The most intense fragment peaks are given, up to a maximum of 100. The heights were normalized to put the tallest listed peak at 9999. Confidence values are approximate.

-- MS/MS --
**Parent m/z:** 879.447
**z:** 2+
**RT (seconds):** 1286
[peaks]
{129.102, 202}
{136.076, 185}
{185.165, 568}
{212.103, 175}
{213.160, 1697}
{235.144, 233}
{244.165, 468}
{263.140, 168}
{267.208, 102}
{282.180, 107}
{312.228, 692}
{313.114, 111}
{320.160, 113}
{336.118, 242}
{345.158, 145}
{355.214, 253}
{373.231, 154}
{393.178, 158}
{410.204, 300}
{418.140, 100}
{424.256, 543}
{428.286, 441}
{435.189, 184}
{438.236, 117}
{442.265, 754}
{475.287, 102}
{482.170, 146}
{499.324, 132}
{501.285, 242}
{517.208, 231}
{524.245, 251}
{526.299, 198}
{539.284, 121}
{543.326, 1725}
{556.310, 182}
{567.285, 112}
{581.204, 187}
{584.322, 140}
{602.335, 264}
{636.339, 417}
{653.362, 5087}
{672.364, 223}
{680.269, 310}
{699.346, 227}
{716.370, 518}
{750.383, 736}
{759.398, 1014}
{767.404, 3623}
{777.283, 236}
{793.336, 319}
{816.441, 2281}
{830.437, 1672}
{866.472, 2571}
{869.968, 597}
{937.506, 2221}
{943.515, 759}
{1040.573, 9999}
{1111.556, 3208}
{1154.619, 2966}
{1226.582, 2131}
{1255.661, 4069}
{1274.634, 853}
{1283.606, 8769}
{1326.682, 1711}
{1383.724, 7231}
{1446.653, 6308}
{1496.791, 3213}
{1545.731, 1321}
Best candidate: VLVYGDC(+71.04)AVNPNPTPK, high
Elemental formula: C78H124N20O24S
Calculated mass: 1756.8818 Da
Backbone bonds with an ion: 12 of 15
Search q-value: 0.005
Order not shown by the fragments: V1-L2, P13-T14, P15-K16
Annotation:
y(2)	244.165
y(4)	442.265
y(5)	556.310
y(6)	653.362
y(7)	767.404
y(8)	866.472
y(9)	937.506
y(10)	1111.556
y(11)	1226.582
y(12)	1283.606
y(14)	1545.731
b(2)	213.160
b(3)	312.228
b(4)	475.287
y(1)-H2O	129.102
y(4)-H2O	424.256
y(5)-NH3	539.284
y(6)-NH3	636.339
y(7)-NH3	750.383
a(2)	185.165
internal-NP	212.103
internal-VY-CO	235.144
internal-VY	263.140
internal-VYG	320.160
internal-YGD	336.118
internal-C(+71.04)AV	345.158
internal-PNPT	410.204
internal-GDC(+71.04)A	418.140
internal-VYGD	435.189
imm(Y)	136.076

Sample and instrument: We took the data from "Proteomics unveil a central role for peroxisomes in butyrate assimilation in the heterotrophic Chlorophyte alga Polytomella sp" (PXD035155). Organism(s): Polytomella sp. SAG 198.80. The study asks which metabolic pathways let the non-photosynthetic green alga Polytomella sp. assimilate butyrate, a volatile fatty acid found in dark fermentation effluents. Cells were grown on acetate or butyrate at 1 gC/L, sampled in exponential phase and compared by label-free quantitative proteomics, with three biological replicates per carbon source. Sample details: strain: SAG 198.80; material: cells; medium: HBP medium with butyrate (1 gC/L); time: exponential growth phase. Proteolytic enzyme: trypsin. The mass spectrometer used for acquisition was Q Exactive HF.